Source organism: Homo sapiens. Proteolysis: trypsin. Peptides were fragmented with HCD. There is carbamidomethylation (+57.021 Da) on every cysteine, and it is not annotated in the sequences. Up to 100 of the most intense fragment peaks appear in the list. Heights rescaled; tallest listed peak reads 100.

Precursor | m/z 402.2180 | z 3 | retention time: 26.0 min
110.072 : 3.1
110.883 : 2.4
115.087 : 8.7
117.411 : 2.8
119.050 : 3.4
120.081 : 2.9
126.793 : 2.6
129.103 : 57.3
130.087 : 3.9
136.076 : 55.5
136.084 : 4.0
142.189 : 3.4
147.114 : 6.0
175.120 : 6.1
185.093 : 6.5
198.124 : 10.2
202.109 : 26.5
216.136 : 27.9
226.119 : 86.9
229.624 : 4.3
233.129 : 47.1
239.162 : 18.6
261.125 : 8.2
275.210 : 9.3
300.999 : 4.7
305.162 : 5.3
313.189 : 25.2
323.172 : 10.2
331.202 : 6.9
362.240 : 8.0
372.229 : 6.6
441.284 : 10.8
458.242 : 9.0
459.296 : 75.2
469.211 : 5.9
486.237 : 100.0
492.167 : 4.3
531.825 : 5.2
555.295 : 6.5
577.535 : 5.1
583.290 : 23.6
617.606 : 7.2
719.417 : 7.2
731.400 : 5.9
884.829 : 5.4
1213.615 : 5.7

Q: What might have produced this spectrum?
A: {"PQPYPYPSKK": 0.99}

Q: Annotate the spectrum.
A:
486.237 → b4
226.119 → b2
459.296 → y4
129.103 → y1-18
136.076 → immonium Y
233.129 → int(PY-28)
216.136 → int(SK)
313.189 → int(PSK)
583.290 → b5
441.284 → y4-18
198.124 → a2
323.172 → b3
275.210 → y2
458.242 → a4
261.125 → int(PY)
362.240 → y3
719.417 → y6
185.093 → int(PS)
555.295 → a5
147.114 → y1
469.211 → b4-17
305.162 → b3-18
130.087 → y1-17

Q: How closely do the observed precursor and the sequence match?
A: Theoretical m/z = 402.2169, thus error = +2.8 ppm.

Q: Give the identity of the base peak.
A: What appears at m/z 486.237 is b4, namely the first 4 residues (PQPY), charge 1+.

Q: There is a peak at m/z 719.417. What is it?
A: The peak at m/z 719.417 is the ion y6, which here means the last 6 residues (PYPSKK), charge 1+.

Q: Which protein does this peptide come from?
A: Thioredoxin-related transmembrane protein 1 (TMX1, Q9H3N1), residues 214 to 223.